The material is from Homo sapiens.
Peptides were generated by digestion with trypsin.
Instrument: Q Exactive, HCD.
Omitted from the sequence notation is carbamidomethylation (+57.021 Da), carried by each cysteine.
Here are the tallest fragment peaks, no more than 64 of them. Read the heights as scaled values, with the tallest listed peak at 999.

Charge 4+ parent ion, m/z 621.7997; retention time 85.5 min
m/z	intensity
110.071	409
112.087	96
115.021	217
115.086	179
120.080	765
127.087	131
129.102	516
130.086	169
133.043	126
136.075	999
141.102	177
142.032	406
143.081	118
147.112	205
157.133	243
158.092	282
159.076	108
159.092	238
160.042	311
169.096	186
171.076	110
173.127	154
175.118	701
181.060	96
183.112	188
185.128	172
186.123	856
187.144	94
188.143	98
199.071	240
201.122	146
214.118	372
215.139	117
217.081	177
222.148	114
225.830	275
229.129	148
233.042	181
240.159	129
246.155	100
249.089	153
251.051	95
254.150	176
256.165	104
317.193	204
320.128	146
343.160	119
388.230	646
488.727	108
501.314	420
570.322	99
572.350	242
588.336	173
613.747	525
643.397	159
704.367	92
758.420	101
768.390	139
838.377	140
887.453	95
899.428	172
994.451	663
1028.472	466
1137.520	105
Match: LSAITM(ox)ALQYGSESEEDAALAAAR, probability 90%
Chemical formula: C104H170N28O40S
Calculated mass: 2483.1850 Da
Cleavages seen: 11 of 23
Source protein: Protein polybromo-1 (PBRM1, Q86U86)
Residues: 342-365
Taxon: Homo sapiens
Observed mass: 2483.170 Da
Order taken from the database: L1-S2, A3-A7, L8-E15
Fragment annotation: imm(R-NH3) at 112.09, imm(Y) at 136.08, y1-NH3 at 158.09, a2 at 173.13, y1 at 175.12, b2-H2O at 183.11, b2 at 201.12, internal AAA at 214.12, y2-NH3 at 229.13, y2 at 246.16, b3-H2O at 254.15, internal AAL at 256.17, y3 at 317.19, internal TM(ox)A at 320.13, y4 at 388.23, y5 at 501.31, y6 at 572.35, y7 at 643.40, b7 at 704.37, y8 at 758.42, y9 at 887.45